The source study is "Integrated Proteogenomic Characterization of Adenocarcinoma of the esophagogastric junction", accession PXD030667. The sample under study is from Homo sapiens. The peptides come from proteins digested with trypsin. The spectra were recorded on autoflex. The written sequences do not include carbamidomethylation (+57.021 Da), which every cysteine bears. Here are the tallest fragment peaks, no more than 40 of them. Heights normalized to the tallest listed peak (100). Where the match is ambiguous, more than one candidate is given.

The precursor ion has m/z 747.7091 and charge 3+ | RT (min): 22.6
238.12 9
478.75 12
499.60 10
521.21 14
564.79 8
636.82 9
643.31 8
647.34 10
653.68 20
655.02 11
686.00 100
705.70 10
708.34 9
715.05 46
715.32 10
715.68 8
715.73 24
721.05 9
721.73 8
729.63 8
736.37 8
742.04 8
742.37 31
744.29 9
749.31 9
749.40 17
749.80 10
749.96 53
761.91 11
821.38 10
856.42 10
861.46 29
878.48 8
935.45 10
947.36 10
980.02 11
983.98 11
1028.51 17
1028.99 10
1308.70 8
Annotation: y5 at 647.34 | y8²⁺ at 478.75 | y14²⁺ at 761.91 | y19³⁺ at 686.00 | b5 at 521.21 | b10 at 1028.51 | y12-H2O at 1308.70 | y17-H2O²⁺ at 935.45 | parent-H3PO4³⁺ at 715.05 | parent-NH3³⁺ at 742.04
Candidate: GKPAS[+79.9663]PTPVIVASHTANKEEK
How sure: 55%
Other contenders: nothing close
Precursor neutral mass: 2240.105 Da